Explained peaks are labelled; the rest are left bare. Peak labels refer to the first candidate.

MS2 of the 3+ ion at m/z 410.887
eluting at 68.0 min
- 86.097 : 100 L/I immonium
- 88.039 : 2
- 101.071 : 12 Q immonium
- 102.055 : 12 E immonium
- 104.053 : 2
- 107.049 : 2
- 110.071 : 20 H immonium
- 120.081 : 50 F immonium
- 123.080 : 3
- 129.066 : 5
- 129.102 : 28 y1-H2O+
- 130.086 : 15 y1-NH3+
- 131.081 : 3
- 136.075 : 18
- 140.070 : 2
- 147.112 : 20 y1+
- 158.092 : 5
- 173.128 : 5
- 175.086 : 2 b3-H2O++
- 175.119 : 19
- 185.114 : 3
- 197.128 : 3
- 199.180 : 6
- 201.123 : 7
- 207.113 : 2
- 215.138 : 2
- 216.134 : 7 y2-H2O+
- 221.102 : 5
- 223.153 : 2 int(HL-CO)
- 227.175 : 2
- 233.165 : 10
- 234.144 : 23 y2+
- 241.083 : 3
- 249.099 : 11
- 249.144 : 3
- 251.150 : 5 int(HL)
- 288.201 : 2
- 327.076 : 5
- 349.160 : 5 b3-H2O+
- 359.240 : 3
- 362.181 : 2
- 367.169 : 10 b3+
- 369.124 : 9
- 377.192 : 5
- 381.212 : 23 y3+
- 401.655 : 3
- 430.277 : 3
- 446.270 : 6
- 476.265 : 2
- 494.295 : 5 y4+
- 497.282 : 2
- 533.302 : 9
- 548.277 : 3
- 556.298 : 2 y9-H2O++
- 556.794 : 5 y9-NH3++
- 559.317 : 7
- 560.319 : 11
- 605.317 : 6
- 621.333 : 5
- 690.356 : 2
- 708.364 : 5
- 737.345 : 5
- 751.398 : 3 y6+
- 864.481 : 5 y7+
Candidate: TQHLQELFSK, probability 0.99
PTMs: none
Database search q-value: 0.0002
Measured neutral mass: 1229.639 Da

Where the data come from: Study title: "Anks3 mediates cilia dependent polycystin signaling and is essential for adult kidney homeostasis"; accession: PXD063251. The origin of the sample is Mus musculus. Anti-Anks3 immunoprecipitation with Protein G magnetic beads; SDS-PAGE, 75 kDa band excised, in-gel reduction, alkylation and trypsin digestion; nanoACQUITY C18 nanoLC, Orbitrap HCD MS/MS, label-free quantitation, triplicate injections. Conditions of this sample: strain: Pkd1 flox/flox; Pax8rtTA; TetOCre; material: primary kidney cell culture; extract: anti-Anks3 immunoprecipitate, 75 kDa gel band. The peptides come from proteins digested with trypsin. Recorded on Q Exactive Plus.